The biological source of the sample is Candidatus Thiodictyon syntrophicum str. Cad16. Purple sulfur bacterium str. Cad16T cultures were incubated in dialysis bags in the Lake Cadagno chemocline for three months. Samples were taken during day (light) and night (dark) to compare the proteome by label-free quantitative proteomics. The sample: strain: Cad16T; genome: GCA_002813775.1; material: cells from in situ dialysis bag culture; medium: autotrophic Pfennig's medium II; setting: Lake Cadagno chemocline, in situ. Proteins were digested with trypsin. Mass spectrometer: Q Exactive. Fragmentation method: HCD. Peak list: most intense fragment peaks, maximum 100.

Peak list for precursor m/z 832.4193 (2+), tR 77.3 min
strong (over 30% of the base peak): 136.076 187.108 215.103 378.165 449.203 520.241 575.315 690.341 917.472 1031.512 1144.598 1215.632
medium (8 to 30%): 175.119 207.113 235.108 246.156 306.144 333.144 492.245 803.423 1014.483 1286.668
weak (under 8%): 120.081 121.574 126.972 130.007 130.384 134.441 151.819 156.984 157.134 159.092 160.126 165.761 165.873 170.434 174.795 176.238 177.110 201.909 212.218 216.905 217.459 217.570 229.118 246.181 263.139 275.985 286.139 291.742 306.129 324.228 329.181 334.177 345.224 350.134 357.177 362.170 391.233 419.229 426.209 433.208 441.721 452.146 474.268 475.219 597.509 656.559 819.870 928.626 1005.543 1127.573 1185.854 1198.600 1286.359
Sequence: DVYAAINNIDTEVAR, 0.99
PTMs: none
Mass error: +1.6 ppm
Cleavages seen: 13 of 14
Organism: Candidatus Thiodictyon
Precursor neutral mass: 1662.824 Da
Stretches of unproven order: D1-V2
Ion assignments:
imm Y	136.08
y1	175.12
a2	187.11
internal YA-CO	207.11
b2	215.10
internal ID	229.12
internal YA	235.11
y2	246.16
internal VY	263.14
internal YAA	306.14
internal VYA	334.18
y3	345.22
b3	378.17
internal YAAI	419.23
b4	449.20
y4	474.27
a5	492.25
b5	520.24
y5	575.32
y6	690.34
y7	803.42
y8	917.47
y9-NH3	1014.48
y9	1031.51
y10-NH3	1127.57
y10	1144.60
y11-NH3	1198.60
y11	1215.63
y12	1286.67